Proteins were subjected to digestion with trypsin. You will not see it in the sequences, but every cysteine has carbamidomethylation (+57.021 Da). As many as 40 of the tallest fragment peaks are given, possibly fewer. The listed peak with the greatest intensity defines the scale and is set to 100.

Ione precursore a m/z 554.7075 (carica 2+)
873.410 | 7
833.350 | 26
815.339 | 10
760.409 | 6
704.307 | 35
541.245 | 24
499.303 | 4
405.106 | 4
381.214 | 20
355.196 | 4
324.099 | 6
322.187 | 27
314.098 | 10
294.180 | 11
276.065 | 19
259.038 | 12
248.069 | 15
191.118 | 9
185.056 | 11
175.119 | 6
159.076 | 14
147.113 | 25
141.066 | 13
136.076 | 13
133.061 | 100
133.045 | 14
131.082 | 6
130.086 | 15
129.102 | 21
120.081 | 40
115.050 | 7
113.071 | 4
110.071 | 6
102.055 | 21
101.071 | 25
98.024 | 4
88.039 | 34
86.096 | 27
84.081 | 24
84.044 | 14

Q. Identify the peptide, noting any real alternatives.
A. DCEYCSFK
Confidence: 0.99

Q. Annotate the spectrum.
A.
mz,ion
84.044,imm(E-H2O)
84.081,imm(K-NH3)
88.039,a1
102.055,imm(E)
120.081,imm(F)
129.102,y1-H2O
130.086,y1-NH3
133.045,imm(C(cam))
136.076,imm(Y)
147.113,y1
248.069,a2
276.065,b2
294.180,y2
324.099,int(YC)
381.214,y3
405.106,b3
541.245,y4
704.307,y5
815.339,y6-H2O
833.350,y6

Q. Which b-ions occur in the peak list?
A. b2 and b3.

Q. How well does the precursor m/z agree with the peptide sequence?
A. Error in ppm: +0.3 (calculated m/z 554.7073).

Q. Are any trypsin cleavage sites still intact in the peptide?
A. It has none.

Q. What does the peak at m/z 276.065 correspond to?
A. The signal at m/z 276.065 corresponds to b2, namely the first 2 residues (DC), charge 1+.